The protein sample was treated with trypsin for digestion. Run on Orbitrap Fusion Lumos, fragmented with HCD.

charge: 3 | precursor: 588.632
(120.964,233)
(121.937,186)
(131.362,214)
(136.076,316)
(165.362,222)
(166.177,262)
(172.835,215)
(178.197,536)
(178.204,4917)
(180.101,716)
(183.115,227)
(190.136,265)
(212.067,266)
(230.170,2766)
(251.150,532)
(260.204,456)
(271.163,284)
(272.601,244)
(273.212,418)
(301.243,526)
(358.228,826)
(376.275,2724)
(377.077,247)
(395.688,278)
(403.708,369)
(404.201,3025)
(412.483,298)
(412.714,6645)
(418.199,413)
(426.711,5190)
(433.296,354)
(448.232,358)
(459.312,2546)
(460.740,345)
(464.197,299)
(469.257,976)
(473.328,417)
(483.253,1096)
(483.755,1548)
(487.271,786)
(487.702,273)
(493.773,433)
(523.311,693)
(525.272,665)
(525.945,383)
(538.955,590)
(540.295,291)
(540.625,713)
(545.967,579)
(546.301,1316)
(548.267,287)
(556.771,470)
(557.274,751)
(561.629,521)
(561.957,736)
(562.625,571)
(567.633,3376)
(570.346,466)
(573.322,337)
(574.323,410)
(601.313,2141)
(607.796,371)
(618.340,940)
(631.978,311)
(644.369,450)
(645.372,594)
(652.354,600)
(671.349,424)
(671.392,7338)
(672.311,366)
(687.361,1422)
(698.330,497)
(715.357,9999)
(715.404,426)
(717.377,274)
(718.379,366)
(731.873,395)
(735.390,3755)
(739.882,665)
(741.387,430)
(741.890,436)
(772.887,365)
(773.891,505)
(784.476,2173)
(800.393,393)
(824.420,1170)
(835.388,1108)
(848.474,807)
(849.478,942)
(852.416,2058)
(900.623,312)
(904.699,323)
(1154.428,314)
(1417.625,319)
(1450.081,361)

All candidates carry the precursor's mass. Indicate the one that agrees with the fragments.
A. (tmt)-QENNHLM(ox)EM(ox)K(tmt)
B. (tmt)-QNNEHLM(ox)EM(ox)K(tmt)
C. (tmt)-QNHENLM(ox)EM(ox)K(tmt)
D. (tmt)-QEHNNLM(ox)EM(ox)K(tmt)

Select A ((tmt)-QENNHLM(ox)EM(ox)K(tmt)).

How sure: 0.99
Fragment annotation: 376.275 = y1; 523.311 = y2; 652.354 = y3; 525.272 = y6 2+; 358.228 = b1; 487.271 = b2; 601.313 = b3; 715.357 = b4; 852.416 = b5; 426.711 = b5 2+; 483.253 = b6 2+; 556.771 = b7 2+; 459.312 = y2-CH4SO; 735.390 = y4-CH4SO; 848.474 = y5-CH4SO; 469.257 = b2-H2O; 698.330 = b4-NH3; 835.388 = b5-NH3; 418.199 = b5-NH3 2+; 573.322 = a3; 687.361 = a4; 824.420 = a5; 230.170 = whole tag